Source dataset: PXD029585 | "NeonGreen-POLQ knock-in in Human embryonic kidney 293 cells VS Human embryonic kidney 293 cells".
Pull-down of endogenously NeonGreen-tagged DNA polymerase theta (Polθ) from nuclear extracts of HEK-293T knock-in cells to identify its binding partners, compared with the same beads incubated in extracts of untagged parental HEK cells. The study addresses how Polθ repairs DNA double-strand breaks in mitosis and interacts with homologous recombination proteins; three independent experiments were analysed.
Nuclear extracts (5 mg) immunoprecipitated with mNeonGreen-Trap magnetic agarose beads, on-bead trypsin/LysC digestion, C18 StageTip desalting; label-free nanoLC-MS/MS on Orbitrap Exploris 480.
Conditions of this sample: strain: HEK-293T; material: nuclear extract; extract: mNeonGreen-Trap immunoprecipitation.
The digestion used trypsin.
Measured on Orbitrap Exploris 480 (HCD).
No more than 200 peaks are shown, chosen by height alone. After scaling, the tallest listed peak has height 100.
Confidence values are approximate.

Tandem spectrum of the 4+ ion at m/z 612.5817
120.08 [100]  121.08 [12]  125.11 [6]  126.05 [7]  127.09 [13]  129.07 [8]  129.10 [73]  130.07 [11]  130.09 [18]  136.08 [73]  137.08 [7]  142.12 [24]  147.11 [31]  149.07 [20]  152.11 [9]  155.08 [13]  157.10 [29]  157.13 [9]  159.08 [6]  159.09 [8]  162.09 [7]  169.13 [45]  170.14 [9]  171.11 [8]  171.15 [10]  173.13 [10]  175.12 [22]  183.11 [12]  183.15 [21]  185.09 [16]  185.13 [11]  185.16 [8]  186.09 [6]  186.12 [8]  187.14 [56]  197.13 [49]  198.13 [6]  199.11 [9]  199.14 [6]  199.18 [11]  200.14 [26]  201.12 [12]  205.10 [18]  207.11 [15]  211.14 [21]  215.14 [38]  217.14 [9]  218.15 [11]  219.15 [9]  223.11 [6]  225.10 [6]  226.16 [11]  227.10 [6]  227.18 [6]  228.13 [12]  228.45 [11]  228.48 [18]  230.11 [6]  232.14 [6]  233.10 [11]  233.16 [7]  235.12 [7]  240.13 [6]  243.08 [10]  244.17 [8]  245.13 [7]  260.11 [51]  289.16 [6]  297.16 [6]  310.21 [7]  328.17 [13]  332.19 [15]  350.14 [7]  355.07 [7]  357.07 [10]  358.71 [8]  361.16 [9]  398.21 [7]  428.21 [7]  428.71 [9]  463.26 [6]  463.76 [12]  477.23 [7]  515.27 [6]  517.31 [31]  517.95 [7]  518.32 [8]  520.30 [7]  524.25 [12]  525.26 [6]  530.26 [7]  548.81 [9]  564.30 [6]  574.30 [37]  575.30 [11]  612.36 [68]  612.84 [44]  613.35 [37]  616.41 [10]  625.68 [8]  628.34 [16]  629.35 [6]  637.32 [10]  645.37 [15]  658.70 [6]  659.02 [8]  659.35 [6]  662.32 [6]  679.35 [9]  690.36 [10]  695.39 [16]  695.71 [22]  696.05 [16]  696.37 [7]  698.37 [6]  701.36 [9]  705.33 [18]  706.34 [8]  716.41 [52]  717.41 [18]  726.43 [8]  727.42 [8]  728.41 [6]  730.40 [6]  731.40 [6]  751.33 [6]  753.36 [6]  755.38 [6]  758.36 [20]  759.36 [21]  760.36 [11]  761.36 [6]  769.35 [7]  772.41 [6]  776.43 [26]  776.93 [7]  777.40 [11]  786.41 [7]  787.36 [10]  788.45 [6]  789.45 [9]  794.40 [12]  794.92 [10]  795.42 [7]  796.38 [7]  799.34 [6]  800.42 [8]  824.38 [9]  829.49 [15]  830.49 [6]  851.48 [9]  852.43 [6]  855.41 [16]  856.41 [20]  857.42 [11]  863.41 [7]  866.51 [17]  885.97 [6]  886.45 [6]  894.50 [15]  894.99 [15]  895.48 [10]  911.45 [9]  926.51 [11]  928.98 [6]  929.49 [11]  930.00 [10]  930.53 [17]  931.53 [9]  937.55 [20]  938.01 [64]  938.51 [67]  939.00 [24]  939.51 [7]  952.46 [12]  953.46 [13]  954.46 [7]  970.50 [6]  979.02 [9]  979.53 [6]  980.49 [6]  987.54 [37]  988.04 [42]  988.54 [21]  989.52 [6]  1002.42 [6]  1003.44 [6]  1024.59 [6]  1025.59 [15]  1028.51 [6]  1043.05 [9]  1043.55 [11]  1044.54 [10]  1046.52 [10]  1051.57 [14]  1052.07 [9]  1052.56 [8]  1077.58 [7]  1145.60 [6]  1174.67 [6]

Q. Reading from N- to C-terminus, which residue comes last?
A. That is lysine (K).

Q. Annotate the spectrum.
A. 147.11 y1+ +K, 332.19 y3+ +GQ, 517.31 y5+ +GK, 645.37 y6+ +Q, 716.41 y7+ +A, 358.71 y7++, 829.49 y8+ +I, 930.53 y9+ +T, 1174.67 y11+ +PF, 730.40 y13++ +RE, 894.50 y16++ +SLQ, 938.01 y17++ +S, 625.68 y17+++, 987.54 y18++ +V, 658.70 y18+++, 1051.57 y19++ +Q, 215.14 b2+ +LT, 637.32 b11++, 129.10 y1-H2O+, 130.09 y1-NH3+, 628.34 y6-NH3+, 885.97 y16-NH3++, 929.49 y17-NH3++, 979.02 y18-NH3++, 1043.05 y19-NH3++, 197.13 b2-H2O+, 328.17 b3-H2O+, 970.50 b9-H2O+, 564.30 b10-NH3++, 187.14 a2+, 361.16 TMQ internal, 120.08 imm(F), 121.08 imm(F) M+1, 198.13 b2-H2O+ M+1, 518.32 y5+ M+1, 717.41 y7+ M+1, 830.49 y8+ M+1, 894.99 y16++ M+1, 930.00 y17-NH3++ M+1, 938.51 y17++ M+1, 988.04 y18++ M+1, 988.54 y18++ M+2, 1043.55 y19-NH3++ M+1, 1052.07 y19++ M+1

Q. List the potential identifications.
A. LTMQVSSLQREPFTIAQGKGQK
Match confidence: very high, 99%

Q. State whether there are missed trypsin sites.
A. It contains 2, located after R10 and K19.